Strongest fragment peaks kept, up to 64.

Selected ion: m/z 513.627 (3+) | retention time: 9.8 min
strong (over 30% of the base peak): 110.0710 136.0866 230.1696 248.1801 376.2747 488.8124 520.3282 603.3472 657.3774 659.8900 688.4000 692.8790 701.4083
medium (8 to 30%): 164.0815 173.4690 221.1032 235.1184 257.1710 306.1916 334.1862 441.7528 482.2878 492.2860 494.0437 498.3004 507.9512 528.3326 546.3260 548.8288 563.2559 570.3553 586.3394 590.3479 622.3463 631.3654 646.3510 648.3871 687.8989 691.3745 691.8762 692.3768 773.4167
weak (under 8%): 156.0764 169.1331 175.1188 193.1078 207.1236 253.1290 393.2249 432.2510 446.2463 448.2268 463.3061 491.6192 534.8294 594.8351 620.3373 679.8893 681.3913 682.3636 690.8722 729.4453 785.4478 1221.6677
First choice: (tmt)-ALGN(deam)APHQGSK(tmt) (prob. 95%)
Mods: a TMT 6/10/11-plex tag on the N-terminus, deamidation on N4 and a TMT 6/10/11-plex tag on K11
Chemical formula: C61[13C]8H113N17[15N]2O20
Calculated mass: 1537.8618 Da
Bonds covered: 7 of 10
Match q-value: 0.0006
Source protein: mitochondrial processing peptidase (CTHT_0055060, G0SBW8)
Residues whose order the peaks leave open: A1-N4
Assignments: imm(H) (110.0710), b(5) (657.3774), y(1) (376.2747), intact tag (230.1696), y(3) (520.3282), b(4) (586.3394), y(4) (648.3871), precursor-NH3^3 (507.9512), y(6)^2 (441.7528), y(4)-NH3 (631.3654), y(5)^2 (393.2249), b(7)^2 (446.2463), y(2) (463.3061), y(5) (785.4478)

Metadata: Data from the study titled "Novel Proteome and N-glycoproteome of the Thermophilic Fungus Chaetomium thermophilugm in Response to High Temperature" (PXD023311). The sample originates from Thermochaetoides thermophila. Recorded for this sample: strain: CGMCC 3.17990; material: mycelium; medium: CCM medium; time: 3 days growth; temperature: 30, 50 and 55 °C mixed in one TMT set; fraction: 18. The enzyme used for digestion was trypsin. Peptides were fragmented with HCD and the spectra were recorded on Q Exactive Plus.